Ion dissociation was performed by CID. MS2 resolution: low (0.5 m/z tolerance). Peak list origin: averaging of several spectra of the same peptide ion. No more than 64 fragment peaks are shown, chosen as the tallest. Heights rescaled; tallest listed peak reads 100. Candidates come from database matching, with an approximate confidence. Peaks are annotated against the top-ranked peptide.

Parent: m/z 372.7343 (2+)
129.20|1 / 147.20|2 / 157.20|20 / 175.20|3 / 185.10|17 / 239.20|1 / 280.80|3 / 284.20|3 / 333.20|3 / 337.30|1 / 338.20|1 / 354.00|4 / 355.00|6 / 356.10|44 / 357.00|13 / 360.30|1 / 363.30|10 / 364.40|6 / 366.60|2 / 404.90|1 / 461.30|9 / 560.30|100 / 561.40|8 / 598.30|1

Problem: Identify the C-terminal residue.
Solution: Lysine [K].

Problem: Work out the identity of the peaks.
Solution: y1 147.20 | y3 333.20 | y4 461.30 | y5 560.30 | y5^2 280.80 | b2 185.10 | b3 284.20 | b6 598.30 | a2 157.20 | y5+i 561.40

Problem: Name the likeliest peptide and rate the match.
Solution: {"AIVQSVK": "near certain"}

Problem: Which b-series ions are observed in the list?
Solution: b2, b3 and b6.

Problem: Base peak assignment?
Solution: The peak at m/z 560.30 is y5: the last 5 residues (VQSVK), charge 1+.